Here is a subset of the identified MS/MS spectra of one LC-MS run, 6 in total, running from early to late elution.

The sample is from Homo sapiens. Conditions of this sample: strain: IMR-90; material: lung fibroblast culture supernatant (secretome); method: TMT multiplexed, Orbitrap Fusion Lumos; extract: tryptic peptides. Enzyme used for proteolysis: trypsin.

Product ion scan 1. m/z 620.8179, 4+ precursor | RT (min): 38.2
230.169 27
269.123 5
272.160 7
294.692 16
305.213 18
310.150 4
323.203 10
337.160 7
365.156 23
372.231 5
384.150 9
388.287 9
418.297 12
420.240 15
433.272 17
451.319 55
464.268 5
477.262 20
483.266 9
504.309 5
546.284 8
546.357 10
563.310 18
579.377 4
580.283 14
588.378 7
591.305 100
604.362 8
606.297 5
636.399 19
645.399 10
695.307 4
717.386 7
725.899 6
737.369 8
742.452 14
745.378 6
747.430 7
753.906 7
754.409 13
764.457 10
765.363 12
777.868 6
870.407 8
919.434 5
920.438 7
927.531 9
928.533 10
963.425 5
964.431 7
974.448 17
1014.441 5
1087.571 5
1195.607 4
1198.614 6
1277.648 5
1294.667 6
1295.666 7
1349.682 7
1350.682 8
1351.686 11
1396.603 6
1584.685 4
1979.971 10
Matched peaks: y_1 +K[+304.2071] 451.32; y_2 +H 588.38; y_2^2 294.69; y_3 +G 645.40; y_3^2 323.20; y_4 +P 742.45; y_6 +GQ 927.53; y_6^2 464.27; y_12^2 753.91; b_1 +[+304.2071]-D 420.24; b_2 +G 477.26; b_3 +N 591.31; b_5 +PG 745.38; b_7 +ND 974.45; b_8-NH3 1014.44; a_3 563.31; a_5 717.39; int(GNP) 269.12; int(PGND) 384.15; int(PPGRDG) 580.28; cleaved tag 305.21; y_6+i 928.53
Match: [+304.2071]-DGNPGNDGPPGRDGQPGHK[+304.2071]
Probability: 0.99
From protein: Collagen alpha-2(I) chain (COL1A2, P08123); Order taken from the database: P4-G5, N6-D7, G8-D13, G14-Q15

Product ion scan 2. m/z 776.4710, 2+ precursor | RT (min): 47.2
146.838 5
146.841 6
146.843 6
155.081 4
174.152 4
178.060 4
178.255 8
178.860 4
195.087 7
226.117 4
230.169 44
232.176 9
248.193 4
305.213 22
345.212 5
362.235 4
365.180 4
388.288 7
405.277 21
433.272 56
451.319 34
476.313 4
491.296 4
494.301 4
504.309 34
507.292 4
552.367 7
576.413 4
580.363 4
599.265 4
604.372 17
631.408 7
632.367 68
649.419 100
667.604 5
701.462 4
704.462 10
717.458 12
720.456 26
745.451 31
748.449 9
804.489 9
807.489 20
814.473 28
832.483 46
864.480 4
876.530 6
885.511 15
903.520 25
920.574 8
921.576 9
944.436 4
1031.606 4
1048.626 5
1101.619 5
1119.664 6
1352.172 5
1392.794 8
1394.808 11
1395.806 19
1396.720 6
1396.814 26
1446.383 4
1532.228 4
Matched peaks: y_1 +K[+304.2071] 451.32; y_2 +T 552.37; y_3 +P 649.42; y_4 +A 720.46; y_5 +S 807.49; y_6 +L 920.57; y_7 +Q 1048.63; y_8 +A 1119.66; b_1 +[+304.2071]-Q 433.27; b_2 +A 504.31; b_3 +Q 632.37; b_4 +L 745.45; b_5 +S 832.48; b_6 +A 903.52; b_8 +PT 1101.62; y_3-H2O 631.41; y_7-NH3 1031.61; b_5-H2O 814.47; b_6-H2O 885.51; a_1 405.28; a_2 476.31; a_3 604.37; a_4 717.46; a_5 804.49; cleaved tag 305.21; y_6+i 921.58
Match: [+304.2071]-QAQLSAPTK[+304.2071]
Probability: 0.99
From protein: Collagen alpha-1(XI) chain (COL11A1, P12107); Order taken from the database: none

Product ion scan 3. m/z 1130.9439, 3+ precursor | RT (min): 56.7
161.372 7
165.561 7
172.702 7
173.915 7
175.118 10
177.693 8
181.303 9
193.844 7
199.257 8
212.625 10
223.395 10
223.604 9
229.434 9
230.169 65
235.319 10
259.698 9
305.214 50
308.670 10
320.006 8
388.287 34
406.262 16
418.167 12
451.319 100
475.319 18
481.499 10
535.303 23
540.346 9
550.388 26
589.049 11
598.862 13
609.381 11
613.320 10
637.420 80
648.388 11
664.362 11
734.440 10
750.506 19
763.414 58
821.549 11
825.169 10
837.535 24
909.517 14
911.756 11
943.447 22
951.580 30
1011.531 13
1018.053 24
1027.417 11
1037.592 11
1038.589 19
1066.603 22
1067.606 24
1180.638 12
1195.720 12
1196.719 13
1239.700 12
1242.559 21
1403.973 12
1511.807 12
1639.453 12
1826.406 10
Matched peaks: y_1 +K[+304.2071] 451.32; y_2 +V 550.39; y_3 +S 637.42; y_4 +I 750.51; y_5 +S 837.54; y_6 +N 951.58; y_7 +D 1066.60; b_1 +[+304.2071]-T 406.26; b_2 +E 535.30; b_3 +I 648.39; b_4 +D 763.41; b_5 +K[+304.2071] 1195.72; cleaved tag 305.21; y_7+i 1067.61; b_5+i 1196.72
Match: [+304.2071]-TEIDK[+304.2071]PSQM[+15.9949]QVTDVQDNSISVK[+304.2071]
Probability: 0.99
From protein: Fibronectin (FN1, P02751); Order taken from the database: P6-Q15

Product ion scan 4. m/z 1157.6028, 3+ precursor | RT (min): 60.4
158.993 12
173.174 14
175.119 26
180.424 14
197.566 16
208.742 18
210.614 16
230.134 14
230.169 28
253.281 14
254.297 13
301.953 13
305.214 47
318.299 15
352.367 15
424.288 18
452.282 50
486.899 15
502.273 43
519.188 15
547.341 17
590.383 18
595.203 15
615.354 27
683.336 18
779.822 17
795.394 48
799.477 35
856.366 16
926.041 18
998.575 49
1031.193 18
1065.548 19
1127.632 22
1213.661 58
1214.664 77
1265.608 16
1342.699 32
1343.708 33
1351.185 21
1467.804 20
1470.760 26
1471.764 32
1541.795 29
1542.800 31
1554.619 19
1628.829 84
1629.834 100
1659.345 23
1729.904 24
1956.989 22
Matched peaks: y_1 +R 175.12; y_4 +QQA 502.27; y_5 +L 615.35; y_7 +AI 799.48; y_9 +AQ 998.58; y_11 +SQ 1213.66; y_12 +E 1342.70; y_13 +Q 1470.76; y_14 +A 1541.80; y_15 +S 1628.83; b_1 +[+304.2071]-F 452.28; b_6 795.39; a_1 424.29; cleaved tag 305.21; y_11+i 1214.66; y_12+i 1343.71; y_13+i 1471.76; y_14+i 1542.80; y_15+i 1629.83
Match: [+304.2071]-FGGGGDAGSK[+304.2071]GPM[+15.9949]VSAQESQAQAILQQAR
Probability: 0.90
From protein: Collagen alpha-1(V) chain (COL5A1, P20908); Order taken from the database: G2-D6, A7-V14, S19-Q20, A21-Q22, A23-I24, Q26-A28

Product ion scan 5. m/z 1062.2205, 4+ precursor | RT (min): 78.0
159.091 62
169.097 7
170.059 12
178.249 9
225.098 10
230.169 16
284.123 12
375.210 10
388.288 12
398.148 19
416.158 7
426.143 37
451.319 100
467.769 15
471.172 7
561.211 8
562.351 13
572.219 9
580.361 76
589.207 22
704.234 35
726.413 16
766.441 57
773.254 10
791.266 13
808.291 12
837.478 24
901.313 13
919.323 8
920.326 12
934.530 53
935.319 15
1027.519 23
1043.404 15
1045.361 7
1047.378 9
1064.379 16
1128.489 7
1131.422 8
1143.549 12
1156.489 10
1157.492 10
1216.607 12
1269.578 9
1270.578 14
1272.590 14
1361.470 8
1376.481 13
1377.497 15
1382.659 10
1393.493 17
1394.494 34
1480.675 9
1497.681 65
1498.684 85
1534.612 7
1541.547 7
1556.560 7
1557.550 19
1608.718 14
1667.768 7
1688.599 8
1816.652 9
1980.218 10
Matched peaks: y_1 +K[+304.2071] 451.32; y_2 +E 580.36; y_3 +W 766.44; y_4 +A 837.48; y_5 +P 934.53; y_5^2 467.77; b_3 +[+42.0106]-MDH 426.14; b_4 +Y 589.21; b_5 +D 704.23; b_6 +S 791.27; b_7 +Q 919.32; b_8 +Q 1047.38; b_11 +TND 1377.50; y_2-H2O 562.35; y_3-NH3^2 375.21; b_6-H2O 773.25; b_7-H2O 901.31; a_3 398.15; a_4 561.21; int(PA) 169.10; int(DPA) 284.12; int(DHY) 416.16; int(PEED) 471.17; W immonium 159.09
Match: [+42.0106]-MDHYDSQQTNDYM[+15.9949]QPEEDWDRDLLLDPAWEK[+304.2071]
Probability: 0.85
Could also be: anything else, 0.15
From protein: Alpha-actinin-1 (ACTN1, P12814); Order taken from the database: M1-H3, T9-D11, Y12-D26

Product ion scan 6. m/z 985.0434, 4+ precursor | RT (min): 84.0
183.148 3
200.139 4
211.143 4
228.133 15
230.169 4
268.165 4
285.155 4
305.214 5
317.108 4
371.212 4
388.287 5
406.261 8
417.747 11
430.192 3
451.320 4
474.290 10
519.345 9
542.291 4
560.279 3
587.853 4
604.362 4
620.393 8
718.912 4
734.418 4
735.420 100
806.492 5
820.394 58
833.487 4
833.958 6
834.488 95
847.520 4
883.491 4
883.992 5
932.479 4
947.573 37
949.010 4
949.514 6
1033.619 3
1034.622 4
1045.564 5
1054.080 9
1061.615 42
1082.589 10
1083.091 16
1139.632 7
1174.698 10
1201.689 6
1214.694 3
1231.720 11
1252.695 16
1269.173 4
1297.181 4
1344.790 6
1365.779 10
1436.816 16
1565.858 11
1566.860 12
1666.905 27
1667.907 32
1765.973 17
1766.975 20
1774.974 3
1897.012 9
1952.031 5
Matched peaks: y_6 560.28; y_8 +PY 820.39; y_9 +K[+304.2071] 1252.70; y_10 +L 1365.78; y_11 +A 1436.82; y_11^2 718.91; y_12 +E 1565.86; y_13 +T 1666.91; y_13^2 833.96; y_14 +V 1765.97; y_14^2 883.49; y_15 +M 1897.01; y_15^2 949.01; y_17^2 +PL 1054.08; y_18^2 +G 1082.59; y_23^2 1297.18; b_1 +[+304.2071]-T 406.26; b_2 +I 519.35; b_3 +T 620.39; b_4 +D 735.42; b_5 +V 834.49; b_6 +I 947.57; b_7 +N 1061.62; b_8 +I 1174.70; b_9 +G 1231.72; y_17-NH3^2 1045.56; b_9-NH3 1214.69; a_5 806.49; a_7 1033.62; int(PL-CO) 183.15; int(IN-CO) 200.14; int(PL) 211.14; int(IN) 228.13; int(LGP) 268.17; int(NIG) 285.16; int(GGSD) 317.11; cleaved tag 305.21; y_14^2+i 883.99; y_15^2+i 949.51; a_7+i 1034.62; y_18^2+i 1083.09; y_12+i 1566.86; y_13+i 1667.91; y_14+i 1766.98
Match: [+304.2071]-TITDVINIGIGGSDLGPLMVTEALK[+304.2071]PYSSGGPR
Probability: 0.99
From protein: Glucose-6-phosphate isomerase (GPI, P06744); Order taken from the database: G11-L15, P17-L18, P26-Y27, S28-R33